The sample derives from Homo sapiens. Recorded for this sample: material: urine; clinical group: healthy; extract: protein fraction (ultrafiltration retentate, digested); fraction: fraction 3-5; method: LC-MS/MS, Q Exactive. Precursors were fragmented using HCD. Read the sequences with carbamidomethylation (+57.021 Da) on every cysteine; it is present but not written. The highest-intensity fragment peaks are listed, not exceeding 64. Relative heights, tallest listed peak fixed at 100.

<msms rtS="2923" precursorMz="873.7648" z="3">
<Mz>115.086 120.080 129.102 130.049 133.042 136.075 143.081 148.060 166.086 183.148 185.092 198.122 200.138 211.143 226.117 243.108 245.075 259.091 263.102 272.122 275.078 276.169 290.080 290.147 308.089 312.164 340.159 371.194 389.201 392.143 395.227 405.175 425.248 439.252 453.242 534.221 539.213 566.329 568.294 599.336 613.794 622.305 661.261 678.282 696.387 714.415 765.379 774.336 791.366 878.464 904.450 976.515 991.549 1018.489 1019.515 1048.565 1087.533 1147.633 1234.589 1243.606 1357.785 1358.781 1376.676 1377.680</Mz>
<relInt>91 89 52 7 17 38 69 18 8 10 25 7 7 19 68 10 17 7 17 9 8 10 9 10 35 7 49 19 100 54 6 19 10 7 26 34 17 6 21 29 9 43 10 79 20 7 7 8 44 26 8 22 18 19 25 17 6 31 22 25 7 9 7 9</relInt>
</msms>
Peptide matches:
  [Carbamyl]-VFDEFKPLVEEPQNLIKQNCE (0.99)
Mods: carbamylation on the N-terminus; Monoisotopic mass: 2618.2687 Da; Precursor mass error: +1.5 ppm; Explained intensity: 68%; Bonds covered: 12 of 20; Taxon: Homo sapiens
Peaks accounted for: a(1) 115.09; imm. F 120.08; y(5) 678.28; b(1) 143.08; int(PQ) 226.12; int(FDE) 392.14; int(PQN) 340.16; y(6) 791.37; y(10)^2 622.31; y(2) 308.09; b(4) 534.22; int(PQNL) 453.24; b(8) 1019.52; y(10) 1243.61; int(PLVEE) 568.29; y(8) 1018.49; int(PL) 211.14; b(3) 405.18; y(1) 148.06; int(FDEF) 539.21; imm. C(cam) 133.04; int(DE) 245.08; int(FD) 263.10; int(FK) 276.17; y(5)-NH3 661.26; int(PL-CO) 183.15; b(2) 290.15; int(QN) 243.11; b(11)+i 1377.68; y(10)-NH3^2 613.79; y(2)-H2O 290.08; y(7) 904.45; y(6)-NH3 774.34; int(NC) 275.08; y(1)-H2O 130.05; b(11) 1376.68; int(PQ-CO) 198.12; int(EE) 259.09; int(PLVE) 439.25; int(PQNLI) 566.33